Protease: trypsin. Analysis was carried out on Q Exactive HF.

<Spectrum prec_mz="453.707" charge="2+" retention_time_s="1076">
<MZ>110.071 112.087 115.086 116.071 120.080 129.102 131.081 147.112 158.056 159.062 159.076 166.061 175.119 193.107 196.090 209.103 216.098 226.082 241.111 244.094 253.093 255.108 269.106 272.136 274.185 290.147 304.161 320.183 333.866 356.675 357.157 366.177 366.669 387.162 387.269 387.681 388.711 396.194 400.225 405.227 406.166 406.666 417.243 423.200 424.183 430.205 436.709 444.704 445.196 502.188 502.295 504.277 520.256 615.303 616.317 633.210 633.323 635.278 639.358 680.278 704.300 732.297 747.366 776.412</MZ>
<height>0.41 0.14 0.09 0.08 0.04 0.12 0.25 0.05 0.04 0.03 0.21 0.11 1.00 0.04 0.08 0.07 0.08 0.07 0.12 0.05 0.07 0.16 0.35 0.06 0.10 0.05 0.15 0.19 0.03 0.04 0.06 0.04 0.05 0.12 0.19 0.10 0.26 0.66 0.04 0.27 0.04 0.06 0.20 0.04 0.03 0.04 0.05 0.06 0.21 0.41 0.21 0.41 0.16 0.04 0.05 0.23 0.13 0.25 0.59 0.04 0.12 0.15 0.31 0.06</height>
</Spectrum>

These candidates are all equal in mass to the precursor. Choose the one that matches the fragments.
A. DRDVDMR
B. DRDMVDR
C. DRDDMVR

Answer: C
A count of matched b and y ions gives 7 for A, 8 for B and 10 for C.

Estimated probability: 99%
Assigned peaks:
y1 175.119
y2 274.185
y3 405.227
y4 520.256
y5 635.278
y6^2 396.194
b2 272.136
b3 387.162
b4 502.188
b6 732.297
y6-NH3^2 387.681
b2-NH3 255.108
a6 704.300
p-H2O^2 444.704
p-NH3^2 445.196
imm. R-NH3 112.087